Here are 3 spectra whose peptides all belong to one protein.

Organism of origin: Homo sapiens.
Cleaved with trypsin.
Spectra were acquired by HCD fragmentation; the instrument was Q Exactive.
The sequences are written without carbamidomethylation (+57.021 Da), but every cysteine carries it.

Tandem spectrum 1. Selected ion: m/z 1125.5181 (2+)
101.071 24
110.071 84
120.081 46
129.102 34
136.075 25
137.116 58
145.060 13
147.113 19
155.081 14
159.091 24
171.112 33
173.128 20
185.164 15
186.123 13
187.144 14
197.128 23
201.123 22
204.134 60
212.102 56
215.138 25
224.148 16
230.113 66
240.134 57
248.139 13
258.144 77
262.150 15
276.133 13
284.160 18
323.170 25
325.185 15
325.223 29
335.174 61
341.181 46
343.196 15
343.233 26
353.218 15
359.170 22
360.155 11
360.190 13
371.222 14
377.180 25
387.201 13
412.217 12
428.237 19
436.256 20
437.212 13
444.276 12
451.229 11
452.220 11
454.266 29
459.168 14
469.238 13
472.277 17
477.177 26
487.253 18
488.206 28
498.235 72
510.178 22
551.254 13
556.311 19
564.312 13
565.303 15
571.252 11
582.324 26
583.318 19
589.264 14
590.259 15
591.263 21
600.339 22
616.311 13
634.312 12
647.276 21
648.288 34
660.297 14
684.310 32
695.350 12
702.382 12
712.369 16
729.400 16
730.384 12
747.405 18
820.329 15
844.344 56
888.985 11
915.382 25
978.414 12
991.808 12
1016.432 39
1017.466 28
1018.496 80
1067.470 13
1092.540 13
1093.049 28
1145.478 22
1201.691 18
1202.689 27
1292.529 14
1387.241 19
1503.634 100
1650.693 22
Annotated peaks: 101.071 -> imm. Q; 120.081 -> imm. F; 129.102 -> y1-H2O; 136.075 -> imm. Y; 147.113 -> y1; 159.091 -> imm. W; 171.112 -> b2; 186.123 -> y2-H2O; 204.134 -> y2; 240.134 -> b3-H2O; 258.144 -> b3; 325.185 -> internal LTQ-H2O; 335.174 -> y3; 343.196 -> internal LTQ; 343.233 -> a4; 353.218 -> b4-H2O; 359.170 -> internal FPN; 371.222 -> b4; 377.180 -> internal TQF; 454.266 -> b5-H2O; 472.277 -> b5; 498.235 -> y4; 510.178 -> internal CWY; 582.324 -> b6-H2O; 600.339 -> b6; 660.297 -> internal PNFETA; 684.310 -> y5; 729.400 -> b7-H2O; 730.384 -> b7-NH3; 747.405 -> b7; 844.344 -> y6; 915.382 -> y7; 1016.432 -> y8; 1145.478 -> y9; 1292.529 -> y10; 1503.634 -> y12; 1650.693 -> y13
First choice: LGSLTQFPNFETACWYMGK
Conf.: near certain
Close rivals: none found

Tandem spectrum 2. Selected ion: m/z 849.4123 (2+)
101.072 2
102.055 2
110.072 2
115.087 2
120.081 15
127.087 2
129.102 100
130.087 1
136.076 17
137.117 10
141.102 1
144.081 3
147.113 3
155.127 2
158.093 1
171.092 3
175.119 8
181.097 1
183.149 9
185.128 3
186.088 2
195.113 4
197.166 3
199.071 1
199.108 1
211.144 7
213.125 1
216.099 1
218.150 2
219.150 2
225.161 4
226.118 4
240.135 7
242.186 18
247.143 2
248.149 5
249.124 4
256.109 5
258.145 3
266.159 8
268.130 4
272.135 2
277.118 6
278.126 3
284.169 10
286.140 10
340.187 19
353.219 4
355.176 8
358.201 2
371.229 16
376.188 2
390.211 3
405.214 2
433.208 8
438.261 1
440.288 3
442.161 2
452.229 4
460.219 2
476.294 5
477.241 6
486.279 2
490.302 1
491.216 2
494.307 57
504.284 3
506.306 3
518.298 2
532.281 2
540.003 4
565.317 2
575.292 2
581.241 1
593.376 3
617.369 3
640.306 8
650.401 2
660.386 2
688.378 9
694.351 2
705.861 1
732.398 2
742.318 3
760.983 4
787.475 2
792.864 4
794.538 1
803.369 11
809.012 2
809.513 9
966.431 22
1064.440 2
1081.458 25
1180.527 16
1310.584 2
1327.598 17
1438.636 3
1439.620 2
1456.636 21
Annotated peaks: 102.055 -> imm. E; 120.081 -> imm. F; 136.076 -> imm. Y; 158.093 -> y1-NH3; 175.119 -> y1; 225.161 -> b2-NH3; 242.186 -> b2; 272.135 -> y2-NH3; 353.219 -> b3-H2O; 371.229 -> b3; 376.188 -> internal EFV; 390.211 -> y3; 405.214 -> internal KEF; 442.161 -> internal DYY; 460.219 -> y4-NH3; 477.241 -> y4; 490.302 -> a4; 491.216 -> internal EFVD; 504.284 -> internal KEFV; 518.298 -> b4; 617.369 -> b5; 640.306 -> y5; 732.398 -> b6; 792.864 -> y12^2; 803.369 -> y6; 966.431 -> y7; 1064.440 -> y8-NH3; 1081.458 -> y8; 1180.527 -> y9; 1327.598 -> y10; 1438.636 -> y11-H2O; 1439.620 -> y11-NH3; 1456.636 -> y11
First choice: LKEFVDYYYSTNR
Conf.: near certain
Close rivals: none found

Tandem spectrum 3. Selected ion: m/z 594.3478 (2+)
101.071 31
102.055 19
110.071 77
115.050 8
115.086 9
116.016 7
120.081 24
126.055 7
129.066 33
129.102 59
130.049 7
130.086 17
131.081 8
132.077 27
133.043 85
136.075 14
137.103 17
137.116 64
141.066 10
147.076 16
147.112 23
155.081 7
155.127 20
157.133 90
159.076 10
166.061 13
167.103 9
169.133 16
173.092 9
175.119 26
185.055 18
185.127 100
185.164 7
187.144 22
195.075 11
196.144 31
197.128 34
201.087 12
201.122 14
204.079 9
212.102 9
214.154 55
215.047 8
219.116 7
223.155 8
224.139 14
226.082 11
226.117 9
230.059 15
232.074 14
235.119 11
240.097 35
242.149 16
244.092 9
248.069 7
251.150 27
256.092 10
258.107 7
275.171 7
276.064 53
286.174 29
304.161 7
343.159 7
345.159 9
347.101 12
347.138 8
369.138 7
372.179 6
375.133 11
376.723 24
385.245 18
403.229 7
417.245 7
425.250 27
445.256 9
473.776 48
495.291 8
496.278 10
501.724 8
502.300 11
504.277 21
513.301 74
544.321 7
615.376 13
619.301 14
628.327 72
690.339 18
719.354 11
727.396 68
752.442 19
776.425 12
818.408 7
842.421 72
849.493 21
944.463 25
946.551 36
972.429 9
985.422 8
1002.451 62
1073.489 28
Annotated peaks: 101.071 -> a1; 110.071 -> imm. H; 129.102 -> y1-H2O; 130.086 -> y1-NH3; 147.112 -> y1; 201.122 -> y2-NH3; 214.154 -> a2; 224.139 -> b2-H2O; 242.149 -> b2; 275.171 -> y3; 376.723 -> y7^2; 403.229 -> y4; 425.250 -> y8^2; 445.256 -> internal LPPH; 473.776 -> y9^2; 502.300 -> y5; 544.321 -> internal PPHLV; 615.376 -> y6; 752.442 -> y7; 849.493 -> y8; 946.551 -> y9
First choice: QLPPHLVQGAK
Conf.: near certain
Close rivals: none found

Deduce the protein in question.
Lysine-specific demethylase PHF2 (PHF2, O75151).

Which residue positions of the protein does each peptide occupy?
LKEFVDYYYSTNR (174-186), LGSLTQFPNFETACWYMGK (357-375), QLPPHLVQGAK (390-400).

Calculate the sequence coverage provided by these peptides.
43 of 1096 residues covered (4%).